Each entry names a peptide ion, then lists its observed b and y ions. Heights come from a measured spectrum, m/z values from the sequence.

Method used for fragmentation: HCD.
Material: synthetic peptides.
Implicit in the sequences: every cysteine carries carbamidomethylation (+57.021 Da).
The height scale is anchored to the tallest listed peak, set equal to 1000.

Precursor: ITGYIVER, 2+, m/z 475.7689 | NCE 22
175.119;20[y1+] 215.139;430[b2+] 272.160;20[b3+] 304.162;20[y2+] 403.230;110[y3+] 419.227;60[y7++] 435.224;50[b4+] 516.314;180[y4+]
548.308;20[b5+] 679.377;60[y5+] 736.399;1000[y6+] 837.446;450[y7+]

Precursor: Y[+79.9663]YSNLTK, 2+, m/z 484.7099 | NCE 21
147.113;120[y1+] 248.160;170[y2+] 361.245;50[y3+] 407.100;210[b2+] 475.287;80[y4+] 494.132;40[b3+] 562.320;1000[y5+] 608.175;20[b4+]
721.259;80[b5+] 725.383;110[y6+] 822.307;40[b6+]

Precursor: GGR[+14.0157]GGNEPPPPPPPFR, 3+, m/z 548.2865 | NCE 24
321.651;10[b7++] 355.703;100[y6++] 370.178;680[b8++] 404.229;290[y7++] 418.704;1000[b9++] 452.756;470[y8++] 501.282;590[y9++] 513.253;80[b6+]
515.757;70[b11++] 613.346;200[y5+] 642.295;520[b7+] 710.398;610[y6+] 734.870;20[b15++] 739.348;280[b8+] 764.905;90[y14++] 807.451;680[y7+]
836.401;50[b9+] 904.504;150[y8+] 933.454;10[b10+]

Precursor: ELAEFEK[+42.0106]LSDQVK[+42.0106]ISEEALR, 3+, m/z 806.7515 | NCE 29
175.119;120[y1+] 243.134;70[b2+] 288.203;60[y2+] 359.240;100[y3+] 488.283;110[y4+] 494.277;60[y8++] 543.811;40[y9++] 617.325;150[y5+]
704.357;1000[y6+] 817.441;730[y7+] 889.430;190[b7+] 987.547;700[y8+] 1002.514;50[b8+] 1086.615;150[y9+] 1332.632;40[b11+] 1416.733;60[y12+]
1431.700;50[b12+] 1529.817;30[y13+]

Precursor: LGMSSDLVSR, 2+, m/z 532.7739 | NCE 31
171.113;170[b2+] 175.119;40[y1+] 262.151;100[y2+] 302.153;50[b3+] 361.219;90[y3+] 389.185;30[b4+] 447.721;50[y8++] 474.303;180[y4+]
589.330;160[y5+] 591.244;10[b6+] 676.362;450[y6+] 763.394;1000[y7+] 894.435;290[y8+] 951.456;810[y9+]